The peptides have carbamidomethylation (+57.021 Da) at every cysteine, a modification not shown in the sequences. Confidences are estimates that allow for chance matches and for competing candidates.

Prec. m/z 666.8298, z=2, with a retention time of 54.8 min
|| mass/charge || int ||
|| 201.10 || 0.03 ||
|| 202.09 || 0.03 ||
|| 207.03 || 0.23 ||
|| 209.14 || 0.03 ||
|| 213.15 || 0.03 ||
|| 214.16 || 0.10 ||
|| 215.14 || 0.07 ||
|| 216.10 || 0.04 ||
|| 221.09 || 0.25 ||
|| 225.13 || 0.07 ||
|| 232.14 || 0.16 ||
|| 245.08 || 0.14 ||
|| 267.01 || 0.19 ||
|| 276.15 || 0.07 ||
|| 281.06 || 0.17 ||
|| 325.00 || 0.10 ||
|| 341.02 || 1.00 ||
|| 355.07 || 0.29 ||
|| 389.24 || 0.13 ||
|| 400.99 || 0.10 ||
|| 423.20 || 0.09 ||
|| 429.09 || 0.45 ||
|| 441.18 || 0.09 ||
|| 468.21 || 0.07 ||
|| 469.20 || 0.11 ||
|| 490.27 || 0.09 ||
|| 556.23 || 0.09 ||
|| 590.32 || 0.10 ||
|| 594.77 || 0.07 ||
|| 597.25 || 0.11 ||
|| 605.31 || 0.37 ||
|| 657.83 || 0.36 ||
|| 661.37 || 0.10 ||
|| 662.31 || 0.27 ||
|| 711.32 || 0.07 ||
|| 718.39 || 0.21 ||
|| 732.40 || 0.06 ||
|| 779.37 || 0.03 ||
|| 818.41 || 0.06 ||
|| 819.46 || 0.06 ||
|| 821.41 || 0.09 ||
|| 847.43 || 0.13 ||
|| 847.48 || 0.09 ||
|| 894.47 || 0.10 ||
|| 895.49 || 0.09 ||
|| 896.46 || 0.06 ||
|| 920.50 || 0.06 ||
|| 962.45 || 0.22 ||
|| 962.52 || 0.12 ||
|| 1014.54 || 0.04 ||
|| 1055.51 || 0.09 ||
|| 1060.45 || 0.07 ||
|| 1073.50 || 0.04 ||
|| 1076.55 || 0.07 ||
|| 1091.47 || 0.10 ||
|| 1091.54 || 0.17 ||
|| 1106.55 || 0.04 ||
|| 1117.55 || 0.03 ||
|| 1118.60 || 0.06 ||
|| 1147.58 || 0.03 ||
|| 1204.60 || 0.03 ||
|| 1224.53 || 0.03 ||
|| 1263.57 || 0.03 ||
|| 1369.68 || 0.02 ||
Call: QLEDEISELEK
Confidence: confident, 99%
Molecular formula: C56H93N13O24; Precursor mass error: -0.4 ppm; Intensity explained: 24%; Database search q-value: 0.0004; Measured neutral mass: 1331.645 Da; Residues whose order the peaks leave open: L2-E3, S7-E8, E10-K11
Assigned peaks:
605.31	y5
657.83	precursor-H2O++
962.45	y8
718.39	y6
389.24	y3
847.43	y7
597.25	b5-H2O
225.13	b2-NH3
468.21	b4-H2O
711.32	b6-NH3
276.15	y2
1073.50	y9-H2O
1204.60	y10

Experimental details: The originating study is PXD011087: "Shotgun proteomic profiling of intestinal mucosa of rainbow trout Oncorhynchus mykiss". Taxon: Oncorhynchus mykiss. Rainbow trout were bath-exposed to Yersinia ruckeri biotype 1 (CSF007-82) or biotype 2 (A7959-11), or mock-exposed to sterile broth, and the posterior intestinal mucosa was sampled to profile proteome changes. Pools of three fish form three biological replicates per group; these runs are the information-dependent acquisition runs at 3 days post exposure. Proteins were digested with trypsin. Note that the instrument was TripleTOF 5600.